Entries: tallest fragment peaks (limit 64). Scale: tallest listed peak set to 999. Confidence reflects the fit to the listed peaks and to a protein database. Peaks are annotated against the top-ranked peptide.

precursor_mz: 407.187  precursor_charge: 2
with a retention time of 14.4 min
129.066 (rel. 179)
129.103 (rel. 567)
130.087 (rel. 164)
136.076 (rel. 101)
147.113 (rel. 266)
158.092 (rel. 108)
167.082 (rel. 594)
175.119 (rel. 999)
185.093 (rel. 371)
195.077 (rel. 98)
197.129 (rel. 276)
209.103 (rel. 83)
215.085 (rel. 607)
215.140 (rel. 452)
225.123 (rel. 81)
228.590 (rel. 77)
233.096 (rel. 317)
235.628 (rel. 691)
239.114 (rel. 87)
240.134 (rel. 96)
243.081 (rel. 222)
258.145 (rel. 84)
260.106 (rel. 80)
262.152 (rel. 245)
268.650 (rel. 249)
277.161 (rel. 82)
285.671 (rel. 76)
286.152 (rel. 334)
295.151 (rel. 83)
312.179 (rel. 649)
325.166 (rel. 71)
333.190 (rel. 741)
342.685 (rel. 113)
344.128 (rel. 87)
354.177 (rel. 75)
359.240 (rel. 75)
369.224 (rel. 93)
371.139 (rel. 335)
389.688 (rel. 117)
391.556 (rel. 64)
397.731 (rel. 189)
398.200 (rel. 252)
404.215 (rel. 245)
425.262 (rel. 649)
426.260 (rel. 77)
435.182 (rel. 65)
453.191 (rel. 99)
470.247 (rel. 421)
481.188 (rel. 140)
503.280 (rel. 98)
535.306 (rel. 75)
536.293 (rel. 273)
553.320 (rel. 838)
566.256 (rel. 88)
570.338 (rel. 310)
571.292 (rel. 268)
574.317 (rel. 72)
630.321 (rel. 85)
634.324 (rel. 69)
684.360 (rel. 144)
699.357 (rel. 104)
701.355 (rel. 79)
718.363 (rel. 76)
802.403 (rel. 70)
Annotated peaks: {"y1-NH3": 158.09, "y1": 175.12, "a2": 215.09, "y4 2+": 235.63, "b2": 243.08, "y2": 262.15, "y5 2+": 286.15, "y3": 333.19, "b3": 344.13, "a4": 453.19, "y4": 470.25, "b4": 481.19, "y5": 571.29}
First choice: C(+39.99)VTHASR
Confidence: 70%
Other contenders: something unlisted, 30%
Measured neutral mass: 812.359 Da

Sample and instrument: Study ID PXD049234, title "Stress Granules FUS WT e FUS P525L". The sample derives from Homo sapiens. The sample: material: stress granule immunoprecipitate; genotype: FUS P525L; treatment: anti-GFP pull-down (GFP-G3BP1); stress: sodium arsenite 0.5 mM. Proteolytic enzyme: trypsin. Fragment spectra were generated by HCD and measured on Orbitrap Exploris 480.